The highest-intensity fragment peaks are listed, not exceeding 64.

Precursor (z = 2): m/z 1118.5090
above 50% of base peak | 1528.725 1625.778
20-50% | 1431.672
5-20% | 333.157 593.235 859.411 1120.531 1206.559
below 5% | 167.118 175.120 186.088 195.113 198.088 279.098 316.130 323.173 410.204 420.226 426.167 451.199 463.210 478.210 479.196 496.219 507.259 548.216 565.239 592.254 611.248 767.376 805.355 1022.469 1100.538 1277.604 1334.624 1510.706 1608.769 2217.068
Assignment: QGFYDPPPGASPYPGLEC(+57.02)AGR
Chance of being right: 99%
Calculated mass: 2235.0055 Da | Precursor mass error: -0.9 ppm | Share of listed intensity explained: 94% | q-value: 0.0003 | Source protein: Phthiocerol synthesis polyketide synthase type I PpsC (ppsC1, A0ABY3Z7M3) | Observed mass: 2235.003 Da | Order not fixed by the main ion series: Q1-G2, S11-P12, P14-L16, C18-G20
Peak assignments: internal PP-CO (167.118), y1 (175.120), b2 (186.088), internal PP (195.113), internal YD (279.098), b3-NH3 (316.130), internal PPGA (323.173), b3 (333.157), internal PPGAS (410.204), internal PPPGA (420.226), internal FYD (426.167), y4 (463.210), b4-H2O (478.210), b4-NH3 (479.196), b4 (496.219), internal PPPGAS (507.259), y5 (592.254), b5-H2O (593.235), b5 (611.248), b7 (805.355), y8 (859.411), y9 (1022.469), y11 (1206.559), y12 (1277.604), y13 (1334.624), y14 (1431.672), y15-H2O (1510.706), y15 (1528.725), y16 (1625.778)

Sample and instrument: Sampled organism(s): Streptomyces rimosus subsp. rimosus. Experimental condition: material: cells. The peptides result from digestion with trypsin. The experiment used Q Exactive HF as its mass spectrometer. Note that fragments of known charge are reported as if singly charged.